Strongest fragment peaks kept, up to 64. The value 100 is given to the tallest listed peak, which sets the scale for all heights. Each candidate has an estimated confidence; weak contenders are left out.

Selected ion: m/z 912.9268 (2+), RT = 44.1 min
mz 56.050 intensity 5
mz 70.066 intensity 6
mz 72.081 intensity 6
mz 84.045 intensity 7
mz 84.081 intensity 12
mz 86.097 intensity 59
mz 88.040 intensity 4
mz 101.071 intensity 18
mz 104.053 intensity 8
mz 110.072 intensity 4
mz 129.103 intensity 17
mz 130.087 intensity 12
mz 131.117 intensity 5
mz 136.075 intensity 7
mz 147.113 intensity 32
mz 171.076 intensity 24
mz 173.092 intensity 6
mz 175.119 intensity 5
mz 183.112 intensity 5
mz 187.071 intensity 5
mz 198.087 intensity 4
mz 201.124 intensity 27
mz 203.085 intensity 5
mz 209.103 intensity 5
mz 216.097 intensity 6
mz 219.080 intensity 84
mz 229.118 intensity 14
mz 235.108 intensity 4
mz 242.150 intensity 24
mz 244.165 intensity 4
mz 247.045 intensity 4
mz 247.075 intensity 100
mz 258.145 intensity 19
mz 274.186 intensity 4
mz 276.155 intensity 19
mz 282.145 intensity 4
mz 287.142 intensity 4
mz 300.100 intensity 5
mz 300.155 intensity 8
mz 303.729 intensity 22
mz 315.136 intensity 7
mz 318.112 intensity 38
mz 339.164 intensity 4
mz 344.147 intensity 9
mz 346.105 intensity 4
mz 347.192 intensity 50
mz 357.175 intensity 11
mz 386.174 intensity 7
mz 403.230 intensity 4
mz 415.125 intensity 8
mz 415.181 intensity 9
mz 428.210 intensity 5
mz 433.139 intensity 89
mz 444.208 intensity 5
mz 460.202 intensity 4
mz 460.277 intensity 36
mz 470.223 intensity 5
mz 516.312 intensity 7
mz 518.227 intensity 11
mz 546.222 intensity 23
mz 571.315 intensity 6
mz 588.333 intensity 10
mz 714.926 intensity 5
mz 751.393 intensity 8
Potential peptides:
* DMADLQSQGQYQLAEK	confident
Chemical formula: C76H121N21O29S | Theoretical neutral mass: 1823.8360 Da | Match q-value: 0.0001 | Protein: Threonine synthase (R53137_KAKDMLNK_00612, A0ABN9YQH5) | Residues: 346-361 | Observed mass: 1823.839 Da | Residues the ladder does not order: D1-M2, Q6-Q10
Matched peaks:
* 84.045 = immonium E-H2O
* 84.081 = immonium K-NH3
* 86.097 = immonium L/I
* 88.040 = a1
* 101.071 = immonium Q
* 104.053 = immonium M
* 129.103 = y1-H2O
* 130.087 = y1-NH3
* 136.075 = immonium Y
* 147.113 = y1
* 187.071 = internal AD
* 198.087 = internal QS-H2O
* 201.124 = internal DL-CO
* 203.085 = internal MA
* 216.097 = internal QS
* 219.080 = a2
* 229.118 = internal DL
* 242.150 = internal LQ
* 247.075 = b2
* 258.145 = y2-H2O
* 276.155 = y2
* 300.100 = b3-H2O
* 300.155 = internal ADL
* 318.112 = b3
* 347.192 = y3
* 357.175 = internal DLQ
* 415.125 = b4-H2O
* 433.139 = b4
* 444.208 = internal DLQS
* 460.277 = y4
* 518.227 = a5
* 546.222 = b5
* 588.333 = y5
* 751.393 = y6

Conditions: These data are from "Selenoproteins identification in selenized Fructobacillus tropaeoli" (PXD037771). The material is from Fructobacillus tropaeoli. Experimental condition: strain: CRL 2034; material: cell-free extract; medium: MRSf; time: 24 h growth; extract: size-exclusion chromatography selenium peak fraction, trypsin digest. The protease used was trypsin. How were the spectra acquired? On Q Exactive HF, using HCD.